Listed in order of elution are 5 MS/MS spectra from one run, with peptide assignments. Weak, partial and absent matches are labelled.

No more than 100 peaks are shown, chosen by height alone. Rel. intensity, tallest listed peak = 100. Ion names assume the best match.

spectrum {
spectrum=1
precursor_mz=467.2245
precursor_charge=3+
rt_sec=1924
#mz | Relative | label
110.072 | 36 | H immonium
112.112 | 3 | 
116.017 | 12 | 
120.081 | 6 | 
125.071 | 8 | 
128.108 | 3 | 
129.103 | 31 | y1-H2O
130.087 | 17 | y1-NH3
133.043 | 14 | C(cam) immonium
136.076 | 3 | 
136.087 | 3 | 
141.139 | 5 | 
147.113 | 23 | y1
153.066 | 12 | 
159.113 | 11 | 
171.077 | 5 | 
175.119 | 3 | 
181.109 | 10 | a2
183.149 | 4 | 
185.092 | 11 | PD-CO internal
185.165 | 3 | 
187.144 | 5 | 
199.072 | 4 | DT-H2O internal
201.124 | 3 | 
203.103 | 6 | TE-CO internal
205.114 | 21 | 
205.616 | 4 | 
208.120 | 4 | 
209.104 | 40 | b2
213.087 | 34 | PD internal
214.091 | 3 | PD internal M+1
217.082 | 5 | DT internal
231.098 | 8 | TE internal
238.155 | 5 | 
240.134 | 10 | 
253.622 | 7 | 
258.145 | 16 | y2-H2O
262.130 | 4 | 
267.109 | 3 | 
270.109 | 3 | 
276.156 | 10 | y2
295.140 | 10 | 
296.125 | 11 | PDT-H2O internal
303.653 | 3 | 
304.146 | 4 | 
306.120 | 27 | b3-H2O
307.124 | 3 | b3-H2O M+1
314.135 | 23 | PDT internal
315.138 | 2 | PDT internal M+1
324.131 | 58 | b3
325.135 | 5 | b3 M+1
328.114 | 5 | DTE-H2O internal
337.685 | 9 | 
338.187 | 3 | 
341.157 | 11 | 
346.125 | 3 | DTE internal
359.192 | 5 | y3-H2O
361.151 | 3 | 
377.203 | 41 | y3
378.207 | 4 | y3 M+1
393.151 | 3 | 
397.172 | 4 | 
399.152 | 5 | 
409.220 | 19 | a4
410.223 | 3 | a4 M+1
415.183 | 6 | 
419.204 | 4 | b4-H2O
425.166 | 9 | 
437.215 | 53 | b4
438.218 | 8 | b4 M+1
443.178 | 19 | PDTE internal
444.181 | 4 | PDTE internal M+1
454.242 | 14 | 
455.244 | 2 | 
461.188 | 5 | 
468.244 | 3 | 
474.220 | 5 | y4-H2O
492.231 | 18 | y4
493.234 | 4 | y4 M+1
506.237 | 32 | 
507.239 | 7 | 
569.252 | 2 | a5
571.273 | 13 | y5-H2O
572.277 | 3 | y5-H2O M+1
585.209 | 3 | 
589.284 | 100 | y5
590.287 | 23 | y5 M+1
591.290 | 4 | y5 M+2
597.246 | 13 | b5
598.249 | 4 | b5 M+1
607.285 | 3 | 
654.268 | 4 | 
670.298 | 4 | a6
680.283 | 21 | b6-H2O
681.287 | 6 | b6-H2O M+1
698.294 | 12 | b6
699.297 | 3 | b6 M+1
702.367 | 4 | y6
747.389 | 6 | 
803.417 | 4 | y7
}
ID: HADIC(cam)TLPDTEK
P(correct): 99%
Mods: carbamidomethylation on C5
Measured neutral mass: 1398.652 Da

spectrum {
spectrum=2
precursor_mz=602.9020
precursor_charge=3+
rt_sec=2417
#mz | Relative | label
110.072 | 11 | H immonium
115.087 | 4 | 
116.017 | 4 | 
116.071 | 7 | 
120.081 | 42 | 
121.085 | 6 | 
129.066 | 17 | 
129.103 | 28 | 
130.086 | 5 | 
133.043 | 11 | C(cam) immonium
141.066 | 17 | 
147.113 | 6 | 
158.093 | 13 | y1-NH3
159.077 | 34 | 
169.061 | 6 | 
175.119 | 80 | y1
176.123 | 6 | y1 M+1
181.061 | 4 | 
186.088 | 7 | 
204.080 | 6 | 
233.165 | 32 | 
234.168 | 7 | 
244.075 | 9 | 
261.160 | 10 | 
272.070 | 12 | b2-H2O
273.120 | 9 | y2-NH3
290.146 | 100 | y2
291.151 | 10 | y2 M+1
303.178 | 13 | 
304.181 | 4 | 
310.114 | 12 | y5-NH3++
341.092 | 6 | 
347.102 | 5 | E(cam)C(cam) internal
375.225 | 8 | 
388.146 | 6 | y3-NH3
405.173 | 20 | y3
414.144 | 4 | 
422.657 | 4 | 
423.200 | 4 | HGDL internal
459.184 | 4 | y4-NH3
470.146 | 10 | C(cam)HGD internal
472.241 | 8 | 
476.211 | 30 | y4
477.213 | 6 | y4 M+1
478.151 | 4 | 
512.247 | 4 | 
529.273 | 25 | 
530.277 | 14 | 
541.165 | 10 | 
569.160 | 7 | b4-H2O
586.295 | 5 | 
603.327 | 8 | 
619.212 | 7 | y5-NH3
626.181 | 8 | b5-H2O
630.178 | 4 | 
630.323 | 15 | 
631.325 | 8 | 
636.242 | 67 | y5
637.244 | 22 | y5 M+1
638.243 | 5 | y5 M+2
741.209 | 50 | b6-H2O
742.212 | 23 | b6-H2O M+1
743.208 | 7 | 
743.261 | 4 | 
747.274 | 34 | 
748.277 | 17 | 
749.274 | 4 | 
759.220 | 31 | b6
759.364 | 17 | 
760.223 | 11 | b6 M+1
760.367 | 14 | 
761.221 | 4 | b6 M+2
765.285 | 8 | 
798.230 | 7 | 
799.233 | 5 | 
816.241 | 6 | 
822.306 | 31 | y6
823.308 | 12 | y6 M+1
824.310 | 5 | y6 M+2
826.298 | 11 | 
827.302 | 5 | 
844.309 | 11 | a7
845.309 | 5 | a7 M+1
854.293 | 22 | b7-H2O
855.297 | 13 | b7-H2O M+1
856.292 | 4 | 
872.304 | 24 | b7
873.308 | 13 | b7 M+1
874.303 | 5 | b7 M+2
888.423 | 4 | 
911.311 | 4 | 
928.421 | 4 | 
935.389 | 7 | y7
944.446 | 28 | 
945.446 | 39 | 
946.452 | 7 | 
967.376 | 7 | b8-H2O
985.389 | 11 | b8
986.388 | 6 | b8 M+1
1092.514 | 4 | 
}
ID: EC(cam)C(cam)HGDLLE(cam)C(cam)ADDR
P(correct): 90%
Mods: carbamidomethylation on C2, carbamidomethylation on C3, carbamidomethylation on E9 and carbamidomethylation on C10
Measured neutral mass: 1805.684 Da

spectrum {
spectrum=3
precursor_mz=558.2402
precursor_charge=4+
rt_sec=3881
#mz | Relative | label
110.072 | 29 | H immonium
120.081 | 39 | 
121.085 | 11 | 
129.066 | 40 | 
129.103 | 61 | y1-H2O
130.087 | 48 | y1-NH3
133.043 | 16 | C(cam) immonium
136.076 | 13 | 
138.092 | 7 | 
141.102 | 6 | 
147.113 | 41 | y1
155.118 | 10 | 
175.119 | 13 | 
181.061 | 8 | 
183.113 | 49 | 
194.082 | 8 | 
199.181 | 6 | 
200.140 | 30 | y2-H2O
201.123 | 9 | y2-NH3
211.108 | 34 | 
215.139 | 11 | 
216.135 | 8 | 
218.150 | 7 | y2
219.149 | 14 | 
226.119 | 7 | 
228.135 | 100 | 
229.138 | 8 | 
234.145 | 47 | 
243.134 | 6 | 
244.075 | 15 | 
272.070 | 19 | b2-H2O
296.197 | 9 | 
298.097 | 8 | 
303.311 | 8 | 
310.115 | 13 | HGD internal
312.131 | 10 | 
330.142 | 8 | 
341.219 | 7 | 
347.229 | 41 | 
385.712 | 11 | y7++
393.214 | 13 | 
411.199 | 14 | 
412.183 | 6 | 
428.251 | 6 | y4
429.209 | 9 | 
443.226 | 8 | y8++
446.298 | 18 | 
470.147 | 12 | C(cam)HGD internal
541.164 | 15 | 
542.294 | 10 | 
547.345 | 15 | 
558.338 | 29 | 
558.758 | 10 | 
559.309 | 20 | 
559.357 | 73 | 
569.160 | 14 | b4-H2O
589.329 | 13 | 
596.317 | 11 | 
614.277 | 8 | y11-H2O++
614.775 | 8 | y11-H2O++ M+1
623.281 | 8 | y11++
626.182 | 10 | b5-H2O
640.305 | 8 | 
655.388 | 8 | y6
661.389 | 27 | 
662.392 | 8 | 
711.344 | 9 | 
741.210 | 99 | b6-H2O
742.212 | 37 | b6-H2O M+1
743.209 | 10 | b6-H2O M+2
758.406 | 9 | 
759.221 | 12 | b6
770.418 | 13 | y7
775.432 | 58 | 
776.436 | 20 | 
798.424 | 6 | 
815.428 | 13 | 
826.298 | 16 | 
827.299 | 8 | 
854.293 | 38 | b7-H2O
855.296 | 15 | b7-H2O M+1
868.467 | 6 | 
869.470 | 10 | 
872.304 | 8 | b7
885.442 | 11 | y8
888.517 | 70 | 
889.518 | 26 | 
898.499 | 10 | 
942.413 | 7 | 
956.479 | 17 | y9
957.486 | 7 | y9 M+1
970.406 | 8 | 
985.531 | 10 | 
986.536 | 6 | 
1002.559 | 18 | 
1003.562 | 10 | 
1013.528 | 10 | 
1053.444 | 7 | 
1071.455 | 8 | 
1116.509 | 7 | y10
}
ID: EC(cam)C(cam)HGDLLEC(cam)ADDRAD(-h2o)LAK
P(correct): 75%
Alternatives: EC(cam)C(cam)HGDLLEC(cam)ADD(-h2o)RADLAK (10%)
Measured neutral mass: 2228.932 Da

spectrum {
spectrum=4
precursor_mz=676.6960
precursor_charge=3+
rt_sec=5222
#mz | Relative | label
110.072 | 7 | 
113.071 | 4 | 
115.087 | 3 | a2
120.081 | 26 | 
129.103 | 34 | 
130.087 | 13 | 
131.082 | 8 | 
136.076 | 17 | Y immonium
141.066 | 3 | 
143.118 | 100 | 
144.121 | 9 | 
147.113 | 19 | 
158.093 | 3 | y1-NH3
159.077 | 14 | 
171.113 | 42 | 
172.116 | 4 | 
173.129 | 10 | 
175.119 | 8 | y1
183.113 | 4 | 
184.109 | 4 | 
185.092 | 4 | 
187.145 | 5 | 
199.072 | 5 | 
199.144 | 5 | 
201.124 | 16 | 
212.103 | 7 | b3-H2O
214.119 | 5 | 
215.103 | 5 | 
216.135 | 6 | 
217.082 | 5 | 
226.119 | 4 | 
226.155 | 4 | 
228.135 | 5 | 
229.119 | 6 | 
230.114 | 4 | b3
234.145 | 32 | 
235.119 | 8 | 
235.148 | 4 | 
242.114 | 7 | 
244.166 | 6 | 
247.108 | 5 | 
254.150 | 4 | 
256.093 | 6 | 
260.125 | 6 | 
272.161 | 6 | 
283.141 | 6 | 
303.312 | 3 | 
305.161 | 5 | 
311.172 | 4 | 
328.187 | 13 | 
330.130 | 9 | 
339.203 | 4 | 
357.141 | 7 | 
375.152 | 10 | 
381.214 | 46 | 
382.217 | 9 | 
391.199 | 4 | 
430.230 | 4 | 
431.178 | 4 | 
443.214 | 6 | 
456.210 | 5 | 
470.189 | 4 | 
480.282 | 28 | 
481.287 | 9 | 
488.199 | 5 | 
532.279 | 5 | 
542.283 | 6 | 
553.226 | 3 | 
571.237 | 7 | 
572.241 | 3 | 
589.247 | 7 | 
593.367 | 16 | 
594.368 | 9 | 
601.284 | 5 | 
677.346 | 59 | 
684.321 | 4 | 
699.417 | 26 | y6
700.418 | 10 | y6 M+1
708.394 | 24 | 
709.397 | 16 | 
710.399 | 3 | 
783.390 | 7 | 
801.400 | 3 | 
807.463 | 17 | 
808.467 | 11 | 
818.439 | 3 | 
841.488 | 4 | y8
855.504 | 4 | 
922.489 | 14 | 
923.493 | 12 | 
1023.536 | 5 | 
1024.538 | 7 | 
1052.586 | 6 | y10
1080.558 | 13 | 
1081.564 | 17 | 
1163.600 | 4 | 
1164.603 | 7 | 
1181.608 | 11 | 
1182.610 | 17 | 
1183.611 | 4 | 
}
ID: AASLNYLNQPNAAPLQVSR with an M+1 precursor
P(correct): 70%
Measured neutral mass: 2027.066 Da (M+1 peak)

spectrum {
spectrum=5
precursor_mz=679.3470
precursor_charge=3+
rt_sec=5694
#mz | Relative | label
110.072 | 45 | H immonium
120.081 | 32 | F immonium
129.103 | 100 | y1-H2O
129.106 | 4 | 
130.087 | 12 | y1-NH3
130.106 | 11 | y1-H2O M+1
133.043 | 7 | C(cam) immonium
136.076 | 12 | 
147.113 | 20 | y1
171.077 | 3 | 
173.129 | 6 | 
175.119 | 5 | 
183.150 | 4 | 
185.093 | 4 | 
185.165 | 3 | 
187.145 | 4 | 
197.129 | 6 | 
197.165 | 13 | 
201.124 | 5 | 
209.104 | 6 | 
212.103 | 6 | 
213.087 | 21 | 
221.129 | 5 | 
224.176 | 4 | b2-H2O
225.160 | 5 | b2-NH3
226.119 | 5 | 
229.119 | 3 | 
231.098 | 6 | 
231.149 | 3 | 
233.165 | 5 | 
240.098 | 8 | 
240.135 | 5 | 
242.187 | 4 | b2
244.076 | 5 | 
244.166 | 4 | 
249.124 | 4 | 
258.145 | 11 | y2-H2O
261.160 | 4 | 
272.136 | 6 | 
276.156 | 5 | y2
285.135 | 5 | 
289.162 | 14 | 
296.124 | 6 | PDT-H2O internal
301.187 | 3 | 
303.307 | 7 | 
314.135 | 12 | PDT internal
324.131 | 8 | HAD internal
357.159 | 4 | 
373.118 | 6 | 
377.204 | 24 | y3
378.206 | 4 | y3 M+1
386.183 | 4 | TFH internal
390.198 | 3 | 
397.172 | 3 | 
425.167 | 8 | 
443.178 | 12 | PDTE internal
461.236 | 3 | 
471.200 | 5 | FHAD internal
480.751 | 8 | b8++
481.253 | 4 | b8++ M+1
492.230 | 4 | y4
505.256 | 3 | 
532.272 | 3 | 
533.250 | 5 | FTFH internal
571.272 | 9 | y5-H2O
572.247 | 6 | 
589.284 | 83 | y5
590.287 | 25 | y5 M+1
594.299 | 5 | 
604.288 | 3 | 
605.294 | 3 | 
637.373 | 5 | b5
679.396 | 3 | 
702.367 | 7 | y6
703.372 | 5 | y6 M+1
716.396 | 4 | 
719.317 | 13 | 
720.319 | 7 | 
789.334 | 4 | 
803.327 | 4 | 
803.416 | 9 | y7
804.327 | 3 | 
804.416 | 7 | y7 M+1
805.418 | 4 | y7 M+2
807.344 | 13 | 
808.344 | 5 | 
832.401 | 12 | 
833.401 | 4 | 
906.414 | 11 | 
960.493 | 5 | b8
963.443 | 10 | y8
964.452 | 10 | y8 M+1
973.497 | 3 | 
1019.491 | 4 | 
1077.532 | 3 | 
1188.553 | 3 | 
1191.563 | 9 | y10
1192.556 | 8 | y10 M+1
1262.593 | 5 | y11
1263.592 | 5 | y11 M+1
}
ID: KLFTFHADIC(cam)TLPDTEK
P(correct): 99%
Mods: carbamidomethylation on C10
Measured neutral mass: 2035.019 Da

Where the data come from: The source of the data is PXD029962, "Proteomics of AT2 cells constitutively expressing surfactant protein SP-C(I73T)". Species sampled: Mus musculus. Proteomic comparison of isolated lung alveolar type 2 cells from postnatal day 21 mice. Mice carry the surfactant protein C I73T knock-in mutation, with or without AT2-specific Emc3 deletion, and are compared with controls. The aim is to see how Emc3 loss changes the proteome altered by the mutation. Experimental condition: strain: C57BL/6J; material: isolated lung alveolar type 2 cells; genotype: Sftpc I73T knock-in with Emc3 deletion in AT2 cells (I73T/CreERT;Emc3 flox/flox). Proteins were proteolysed with trypsin. Instrument used: Q Exactive HF. Fragmentation used: HCD.